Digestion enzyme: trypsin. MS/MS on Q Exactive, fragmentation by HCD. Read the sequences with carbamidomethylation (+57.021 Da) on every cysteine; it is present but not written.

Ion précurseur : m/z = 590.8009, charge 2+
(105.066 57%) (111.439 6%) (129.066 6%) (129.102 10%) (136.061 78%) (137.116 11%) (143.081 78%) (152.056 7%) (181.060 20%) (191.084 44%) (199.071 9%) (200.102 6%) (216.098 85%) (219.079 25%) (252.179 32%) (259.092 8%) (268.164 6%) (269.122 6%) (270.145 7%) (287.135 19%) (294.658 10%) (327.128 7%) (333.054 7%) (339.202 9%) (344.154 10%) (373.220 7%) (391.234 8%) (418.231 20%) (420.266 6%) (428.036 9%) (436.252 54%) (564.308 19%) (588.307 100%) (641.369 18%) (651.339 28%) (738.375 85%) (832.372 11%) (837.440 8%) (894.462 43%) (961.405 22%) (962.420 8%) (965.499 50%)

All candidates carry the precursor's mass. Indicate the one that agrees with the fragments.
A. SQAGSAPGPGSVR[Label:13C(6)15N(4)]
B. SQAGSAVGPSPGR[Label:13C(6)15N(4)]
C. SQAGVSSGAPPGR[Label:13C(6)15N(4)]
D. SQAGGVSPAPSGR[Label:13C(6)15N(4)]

Choice C (SQAGVSSGAPPGR[Label:13C(6)15N(4)]). Number of matched b and y ions: 6 for A, 7 for B, 11 for C and 6 for D.

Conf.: 99%
Fragment annotation: 129.066 -> internal AG | 199.071 -> b2-NH3 | 200.102 -> internal QA | 216.098 -> b2 | 269.122 -> b3-H2O | 287.135 -> b3 | 327.128 -> b4-NH3 | 339.202 -> y3 | 344.154 -> b4 | 436.252 -> y4 | 564.308 -> y6 | 651.339 -> y7 | 738.375 -> y8 | 837.440 -> y9 | 894.462 -> y10 | 965.499 -> y11